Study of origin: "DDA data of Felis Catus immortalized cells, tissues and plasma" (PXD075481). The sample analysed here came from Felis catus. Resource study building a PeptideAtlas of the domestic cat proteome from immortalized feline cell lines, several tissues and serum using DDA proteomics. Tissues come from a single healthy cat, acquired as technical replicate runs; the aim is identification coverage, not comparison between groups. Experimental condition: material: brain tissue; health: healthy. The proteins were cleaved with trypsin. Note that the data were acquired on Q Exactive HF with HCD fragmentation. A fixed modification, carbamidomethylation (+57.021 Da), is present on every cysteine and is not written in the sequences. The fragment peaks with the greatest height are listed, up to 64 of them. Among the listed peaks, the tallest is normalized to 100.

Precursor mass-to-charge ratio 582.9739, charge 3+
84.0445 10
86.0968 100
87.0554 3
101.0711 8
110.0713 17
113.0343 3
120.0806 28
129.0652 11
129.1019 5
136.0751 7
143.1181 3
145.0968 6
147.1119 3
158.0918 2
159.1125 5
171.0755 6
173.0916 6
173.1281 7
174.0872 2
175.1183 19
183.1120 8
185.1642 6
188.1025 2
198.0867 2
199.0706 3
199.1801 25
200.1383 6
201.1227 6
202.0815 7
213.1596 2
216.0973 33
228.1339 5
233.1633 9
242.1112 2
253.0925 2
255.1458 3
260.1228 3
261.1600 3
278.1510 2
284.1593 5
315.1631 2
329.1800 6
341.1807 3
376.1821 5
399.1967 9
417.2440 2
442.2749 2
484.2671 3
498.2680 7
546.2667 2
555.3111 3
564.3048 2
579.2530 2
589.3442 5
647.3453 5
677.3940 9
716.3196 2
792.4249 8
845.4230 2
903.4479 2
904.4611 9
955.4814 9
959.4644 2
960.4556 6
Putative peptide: LINSINHYDLFIER (prob. 0.90)
PTMs: none
Chemical formula: C80H123N21O23
Theoretical neutral mass: 1745.9101 Da
Mass error: -5.8 ppm
Share of listed intensity explained: 58%
Bonds covered: 6 of 13
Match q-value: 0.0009
Protein: 5'-nucleotidase, cytosolic IA (NT5C1A, A0ABI8AHL0)
Location: 137-150
Protein's organism: Felis catus
Observed mass: 1745.900 Da
Stretches of unproven order: L1-H7, I12-E13
Matched peaks: y1 at 175.1183, y3 at 417.2440, y4 at 564.3048, y5 at 677.3940, b7 at 792.4249, b8 at 955.4814, y1-NH3 at 158.0918, a2 at 199.1801, internal-SI-CO at 173.1281, internal-NS-CO at 174.0872, internal-SI-H2O at 183.1120, internal-IN-CO at 200.1383, internal-SI at 201.1227, internal-NS at 202.0815, internal-IN at 228.1339, internal-INS at 315.1631, internal-DLF at 376.1821, Imm-E-H2O at 84.0445, Imm-L/I at 86.0968, Imm-N at 87.0554, Imm-H at 110.0713, Imm-F at 120.0806, Imm-Y at 136.0751